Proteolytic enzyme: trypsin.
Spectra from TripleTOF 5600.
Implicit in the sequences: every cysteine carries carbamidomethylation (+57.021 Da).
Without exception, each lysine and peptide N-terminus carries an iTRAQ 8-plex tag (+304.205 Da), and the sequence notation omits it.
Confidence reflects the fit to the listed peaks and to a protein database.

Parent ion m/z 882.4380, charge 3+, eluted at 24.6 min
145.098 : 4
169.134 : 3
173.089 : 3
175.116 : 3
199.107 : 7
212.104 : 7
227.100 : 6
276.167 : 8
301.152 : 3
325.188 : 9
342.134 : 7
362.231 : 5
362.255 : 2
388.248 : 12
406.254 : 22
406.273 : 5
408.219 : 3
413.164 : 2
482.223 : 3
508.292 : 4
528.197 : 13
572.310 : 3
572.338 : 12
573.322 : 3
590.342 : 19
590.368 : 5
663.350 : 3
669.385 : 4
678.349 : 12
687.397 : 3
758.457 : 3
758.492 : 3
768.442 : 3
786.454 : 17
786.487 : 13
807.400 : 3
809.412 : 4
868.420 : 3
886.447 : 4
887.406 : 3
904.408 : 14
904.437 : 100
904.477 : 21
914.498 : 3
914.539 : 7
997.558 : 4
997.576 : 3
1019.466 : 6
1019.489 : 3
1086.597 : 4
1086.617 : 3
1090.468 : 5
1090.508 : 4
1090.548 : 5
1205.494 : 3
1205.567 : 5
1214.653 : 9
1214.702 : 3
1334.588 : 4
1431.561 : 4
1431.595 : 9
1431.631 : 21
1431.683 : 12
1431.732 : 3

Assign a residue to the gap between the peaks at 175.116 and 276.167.
The gap equals 101.051 and corresponds to threonine (T), which has a residue mass of 101.048.

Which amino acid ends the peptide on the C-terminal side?
R, that is, arginine.

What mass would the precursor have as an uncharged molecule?
Neutral mass: 2644.292 Da; formula: (m/z − 1.00728) × 3.

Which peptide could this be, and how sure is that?
TPSPVQTAQPEDADPESSVETR
Match confidence: confident

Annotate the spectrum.
y1+ 175.116, y2+ 276.167, internal-QTA 301.152, internal-PVQ 325.188, b1+ 406.254, internal-PEDA 413.164, internal-PEDAD 528.197, b3-H2O+ 572.338, b3+ 590.342, b4-H2O+ 669.385, y6+ 678.349, b4+ 687.397, b5-H2O+ 768.442, b5+ 786.454, y7+ 807.400, y8-NH3+ 887.406, y8+ 904.437, b6+ 914.539, b7-H2O+ 997.558, y9+ 1019.466, b8+ 1086.617, y10+ 1090.508, b9+ 1214.653, y12+ 1334.588, y13+ 1431.631

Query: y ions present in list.
y1, y2, y6, y7, y8, y9, y10, y12 and y13.

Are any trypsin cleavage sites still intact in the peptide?
None were missed.

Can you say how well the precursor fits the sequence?
That is an error of +5.7 ppm, since the calculated m/z is 882.4330.

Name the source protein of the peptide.
Glycophorin-A (GYPA, A0ABI7VSI0), residues 98 to 119.